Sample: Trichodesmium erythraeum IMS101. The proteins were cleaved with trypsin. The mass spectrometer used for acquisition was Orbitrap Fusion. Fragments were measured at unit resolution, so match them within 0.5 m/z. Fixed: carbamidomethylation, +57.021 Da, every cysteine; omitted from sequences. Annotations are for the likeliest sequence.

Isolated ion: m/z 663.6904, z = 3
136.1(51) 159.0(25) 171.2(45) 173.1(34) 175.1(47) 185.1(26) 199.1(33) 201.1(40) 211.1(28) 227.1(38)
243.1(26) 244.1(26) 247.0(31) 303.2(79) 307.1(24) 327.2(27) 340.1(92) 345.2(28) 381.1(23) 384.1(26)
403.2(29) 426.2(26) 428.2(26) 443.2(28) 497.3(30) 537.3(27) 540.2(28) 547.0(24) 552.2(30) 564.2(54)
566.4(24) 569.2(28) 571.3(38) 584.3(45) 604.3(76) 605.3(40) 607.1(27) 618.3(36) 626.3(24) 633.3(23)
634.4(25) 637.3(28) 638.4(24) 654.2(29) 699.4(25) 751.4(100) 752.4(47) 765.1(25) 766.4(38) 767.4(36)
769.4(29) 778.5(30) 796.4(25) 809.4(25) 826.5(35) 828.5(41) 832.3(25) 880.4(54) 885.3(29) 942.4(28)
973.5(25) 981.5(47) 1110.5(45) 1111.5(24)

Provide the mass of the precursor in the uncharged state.
The neutral mass is 1988.049 Da, from (m/z − 1.00728) × 3.

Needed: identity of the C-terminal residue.
R (arginine).

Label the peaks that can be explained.
* 175.1 = y1
* 303.2 = y2
* 604.3 = y5
* 751.4 = y6
* 880.4 = y7
* 981.5 = y8
* 1110.5 = y9
* 626.3 = y16^3
* 211.1 = b2
* 340.1 = b3
* 566.4 = b5
* 637.3 = b6
* 766.4 = b7
* 605.3 = y5 isotope
* 752.4 = y6 isotope
* 1111.5 = y9 isotope

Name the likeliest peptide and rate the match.
LPELLAELETEFSVDKR
Certainty: near certain